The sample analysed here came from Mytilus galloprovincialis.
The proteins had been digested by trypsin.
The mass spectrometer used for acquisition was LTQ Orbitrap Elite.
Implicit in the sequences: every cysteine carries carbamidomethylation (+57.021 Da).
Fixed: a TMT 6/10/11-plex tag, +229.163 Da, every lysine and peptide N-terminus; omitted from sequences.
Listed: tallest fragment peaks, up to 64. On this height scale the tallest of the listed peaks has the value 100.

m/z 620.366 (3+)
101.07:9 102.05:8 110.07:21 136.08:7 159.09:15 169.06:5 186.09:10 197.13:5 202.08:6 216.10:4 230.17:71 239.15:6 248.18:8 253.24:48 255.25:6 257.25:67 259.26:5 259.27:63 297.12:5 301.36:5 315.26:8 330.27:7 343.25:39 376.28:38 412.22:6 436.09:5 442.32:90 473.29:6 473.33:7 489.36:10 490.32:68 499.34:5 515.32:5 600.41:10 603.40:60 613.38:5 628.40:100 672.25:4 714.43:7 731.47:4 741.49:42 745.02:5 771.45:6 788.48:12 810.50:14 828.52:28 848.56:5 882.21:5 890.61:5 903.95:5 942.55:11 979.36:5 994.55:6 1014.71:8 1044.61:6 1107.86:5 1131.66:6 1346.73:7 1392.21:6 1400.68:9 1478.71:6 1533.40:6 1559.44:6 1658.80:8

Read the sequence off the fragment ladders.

In neutral form, the 3+ precursor at m/z 620.366 has a mass of 1858.076 Da.

y-ion series, C-terminus onward, starting at 19.018 (water plus a proton):
y1 376.28: +357.26 = K(+229.16)
y2 490.32: +114.04 = N
y3 603.40: +113.08 = L/I
y4 731.47: +128.07 = Q
y5 788.48: +57.01 = G
From the final y ion to the whole peptide (MH+): 1070.60 = an unread stretch

Starting from a proton (1.007), the b series reads from the N-terminus:
b1 343.25: +342.24 = L/I with the terminal +229.16
b2 442.32: +99.07 = V
b3 628.40: +186.08 = W
b4 741.49: +113.09 = L/I
b5 828.52: +87.03 = S

b 828.52 plus y 788.48 differs from the neutral mass plus two protons by 243.09 = a gap (could be D + Q, or E + N, or G + W, in either order)

Together the steps give LVWLS{243.09}GQLNK, with each open stretch written as its mass. L stands for leucine or isoleucine, which have the same mass.

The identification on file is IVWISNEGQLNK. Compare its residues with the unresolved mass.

NE accounts for the 243.09 gap (calc. 243.086).
Its calculated mass is 1858.072 Da, and the precursor gives 1858.076.

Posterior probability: 99%
Fragment ions: 101.07 -> immonium Q; 102.05 -> immonium E; 159.09 -> immonium W; 186.09 -> internal GQ; 202.08 -> internal SN; 230.17 -> whole tag; 315.26 -> a1; 343.25 -> b1; 376.28 -> y1; 442.32 -> b2; 473.29 -> y2-NH3; 490.32 -> y2; 600.41 -> a3; 603.40 -> y3; 628.40 -> b3; 714.43 -> y4-NH3; 731.47 -> y4; 741.49 -> b4; 771.45 -> y5-NH3; 788.48 -> y5; 810.50 -> b5-H2O; 828.52 -> b5